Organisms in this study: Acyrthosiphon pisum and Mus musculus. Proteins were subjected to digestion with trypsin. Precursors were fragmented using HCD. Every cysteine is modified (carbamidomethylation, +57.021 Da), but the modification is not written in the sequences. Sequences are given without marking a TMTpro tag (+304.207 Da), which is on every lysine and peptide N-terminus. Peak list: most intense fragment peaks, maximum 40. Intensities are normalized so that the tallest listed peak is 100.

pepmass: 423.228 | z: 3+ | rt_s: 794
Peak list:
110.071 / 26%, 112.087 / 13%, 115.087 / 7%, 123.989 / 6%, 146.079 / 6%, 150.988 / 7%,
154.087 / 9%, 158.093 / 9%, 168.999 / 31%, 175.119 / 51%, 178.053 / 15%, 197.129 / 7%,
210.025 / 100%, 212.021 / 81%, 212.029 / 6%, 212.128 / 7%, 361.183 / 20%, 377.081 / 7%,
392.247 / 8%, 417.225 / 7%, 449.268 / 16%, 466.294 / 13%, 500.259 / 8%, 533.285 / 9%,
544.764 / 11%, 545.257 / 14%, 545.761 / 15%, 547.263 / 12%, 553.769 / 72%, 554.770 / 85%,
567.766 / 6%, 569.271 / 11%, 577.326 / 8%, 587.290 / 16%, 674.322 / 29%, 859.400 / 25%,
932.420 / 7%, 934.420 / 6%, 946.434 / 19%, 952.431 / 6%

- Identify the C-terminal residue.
  Arginine, R.

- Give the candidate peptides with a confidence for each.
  {"SGQSSRGER": 0.99}

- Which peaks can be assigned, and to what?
  112.087 → Imm-R-NH3
158.093 → y1-NH3
175.119 → y1
361.183 → y3
392.247 → b1
417.225 → precursor-H2O+++
449.268 → b2
500.259 → y4-NH3
577.326 → b3
587.290 → y5-NH3
674.322 → y6-NH3
859.400 → y8-NH3

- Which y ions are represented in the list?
  y1 and y3.